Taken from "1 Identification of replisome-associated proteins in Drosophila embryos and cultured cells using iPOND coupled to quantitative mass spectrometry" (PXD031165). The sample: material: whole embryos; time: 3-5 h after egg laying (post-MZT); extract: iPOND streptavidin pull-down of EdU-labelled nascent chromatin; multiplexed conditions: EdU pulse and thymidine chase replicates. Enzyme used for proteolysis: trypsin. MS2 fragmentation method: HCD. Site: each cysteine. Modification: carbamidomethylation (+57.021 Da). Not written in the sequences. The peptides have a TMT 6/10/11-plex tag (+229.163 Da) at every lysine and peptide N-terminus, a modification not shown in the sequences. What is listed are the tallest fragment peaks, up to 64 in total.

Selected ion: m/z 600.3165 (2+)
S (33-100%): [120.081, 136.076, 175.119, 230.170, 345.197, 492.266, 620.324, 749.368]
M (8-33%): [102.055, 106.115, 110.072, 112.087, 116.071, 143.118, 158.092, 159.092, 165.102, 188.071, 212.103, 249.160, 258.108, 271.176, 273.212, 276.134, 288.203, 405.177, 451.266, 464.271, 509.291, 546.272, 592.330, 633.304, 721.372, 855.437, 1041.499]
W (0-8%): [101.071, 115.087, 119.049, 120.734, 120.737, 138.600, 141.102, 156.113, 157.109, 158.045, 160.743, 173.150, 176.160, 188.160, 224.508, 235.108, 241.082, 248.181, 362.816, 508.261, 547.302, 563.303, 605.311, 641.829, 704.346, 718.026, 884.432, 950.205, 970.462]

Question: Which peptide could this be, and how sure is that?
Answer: DFQEYLR
Assignment confidence: very strong, 99%

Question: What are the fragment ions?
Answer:
- Imm-Q, 101.071
- Imm-E, 102.055
- Imm-R-NH3, 112.087
- Imm-F, 120.081
- Imm-Y, 136.076
- y1-H2O, 157.109
- y1-NH3, 158.092
- y1, 175.119
- cleaved tag, 230.170
- internal-QE, 258.108
- y2-NH3, 271.176
- internal-FQ, 276.134
- y2, 288.203
- b1, 345.197
- internal-FQE, 405.177
- y3, 451.266
- a2, 464.271
- b2, 492.266
- a3, 592.330
- b3, 620.324
- a4, 721.372
- b4, 749.368
- y6, 855.437

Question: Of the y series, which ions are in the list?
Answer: y1, y2, y3 and y6.

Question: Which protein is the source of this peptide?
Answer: General transcription factor IIH subunit 4 (mrn, Q9VUR1), residues 36 to 42; the same sequence is also encoded elsewhere (other genes: 1).

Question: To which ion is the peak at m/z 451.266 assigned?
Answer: Ion y3 is the peak at m/z 451.266: the last 3 residues (YLR), charge 1+.

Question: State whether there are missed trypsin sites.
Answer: Count: 0.